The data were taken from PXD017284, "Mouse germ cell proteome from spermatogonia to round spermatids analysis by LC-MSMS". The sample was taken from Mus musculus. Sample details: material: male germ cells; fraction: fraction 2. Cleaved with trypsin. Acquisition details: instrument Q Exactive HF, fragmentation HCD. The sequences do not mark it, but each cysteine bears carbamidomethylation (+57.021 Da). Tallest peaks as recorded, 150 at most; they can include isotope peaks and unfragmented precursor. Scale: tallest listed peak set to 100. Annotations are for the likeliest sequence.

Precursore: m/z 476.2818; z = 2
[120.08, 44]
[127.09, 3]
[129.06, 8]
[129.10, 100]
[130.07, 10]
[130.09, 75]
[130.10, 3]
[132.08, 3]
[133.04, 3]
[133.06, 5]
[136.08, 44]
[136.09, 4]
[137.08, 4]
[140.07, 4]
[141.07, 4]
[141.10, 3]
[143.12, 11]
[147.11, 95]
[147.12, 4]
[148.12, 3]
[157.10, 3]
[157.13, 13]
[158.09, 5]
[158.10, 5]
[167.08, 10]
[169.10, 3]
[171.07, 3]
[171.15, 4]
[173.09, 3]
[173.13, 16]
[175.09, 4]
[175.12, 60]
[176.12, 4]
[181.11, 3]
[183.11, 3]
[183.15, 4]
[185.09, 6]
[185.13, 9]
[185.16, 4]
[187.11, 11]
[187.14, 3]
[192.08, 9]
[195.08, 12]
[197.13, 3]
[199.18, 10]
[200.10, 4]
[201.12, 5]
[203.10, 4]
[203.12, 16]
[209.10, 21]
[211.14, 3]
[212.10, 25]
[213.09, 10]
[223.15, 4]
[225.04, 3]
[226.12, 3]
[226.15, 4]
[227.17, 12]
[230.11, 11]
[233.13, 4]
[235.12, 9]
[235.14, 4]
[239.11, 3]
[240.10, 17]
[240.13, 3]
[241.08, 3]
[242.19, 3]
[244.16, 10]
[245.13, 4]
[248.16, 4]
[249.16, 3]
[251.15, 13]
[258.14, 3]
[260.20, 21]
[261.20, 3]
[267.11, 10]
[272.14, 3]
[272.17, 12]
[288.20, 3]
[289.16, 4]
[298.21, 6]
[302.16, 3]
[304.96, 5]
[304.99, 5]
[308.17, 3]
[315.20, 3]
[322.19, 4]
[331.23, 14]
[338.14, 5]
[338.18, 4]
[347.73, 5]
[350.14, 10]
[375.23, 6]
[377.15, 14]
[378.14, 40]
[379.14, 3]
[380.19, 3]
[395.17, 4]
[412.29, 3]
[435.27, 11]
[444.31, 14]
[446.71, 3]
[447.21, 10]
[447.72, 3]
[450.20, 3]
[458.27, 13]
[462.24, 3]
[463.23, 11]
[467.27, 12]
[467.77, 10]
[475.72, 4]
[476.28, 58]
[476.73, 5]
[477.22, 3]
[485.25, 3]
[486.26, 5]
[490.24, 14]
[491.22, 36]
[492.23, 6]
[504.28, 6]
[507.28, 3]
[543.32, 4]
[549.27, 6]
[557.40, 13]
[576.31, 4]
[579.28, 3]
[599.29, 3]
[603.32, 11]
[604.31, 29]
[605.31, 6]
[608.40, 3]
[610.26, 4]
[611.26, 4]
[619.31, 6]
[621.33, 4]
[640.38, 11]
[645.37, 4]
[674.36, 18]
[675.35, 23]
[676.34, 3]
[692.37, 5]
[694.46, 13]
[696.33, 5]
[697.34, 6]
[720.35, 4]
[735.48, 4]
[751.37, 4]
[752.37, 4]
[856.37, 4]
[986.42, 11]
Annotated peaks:
147.11,y1+
260.20,y2+
331.23,y3+
444.31,y4+
557.40,y5+
694.46,y6+
347.73,y6++
395.17,b3+
621.33,b5+
692.37,b6+
129.10,y1-H2O+
130.09,y1-NH3+
242.19,y2-H2O+
240.10,b2-H2O+
241.08,b2-NH3+
377.15,b3-H2O+
378.14,b3-NH3+
490.24,b4-H2O+
491.22,b4-NH3+
603.32,b5-H2O+
604.31,b5-NH3+
302.16,b5-H2O++
674.36,b6-H2O+
675.35,b6-NH3+
230.11,a2+
467.27,prec-H2O++
476.28,prec++
298.21,int(LLA)
380.19,int(EHL)
435.27,int(HLLA)
130.10,y1-H2O+ isotope
148.12,y1+ isotope
261.20,y2+ isotope
379.14,b3-NH3+ isotope
467.77,prec-H2O++ isotope
605.31,b5-NH3+ isotope
Putative peptide: QEHLLALK
Est. probability: 0.99
Alternatives: nothing close
PTMs: none; Chemical formula: C43H74N12O12; Precursor mass error: -6.2 ppm; Explained intensity: 47%; Bond coverage: 6 of 7; Species: Mus musculus; Order taken from the database: Q1-E2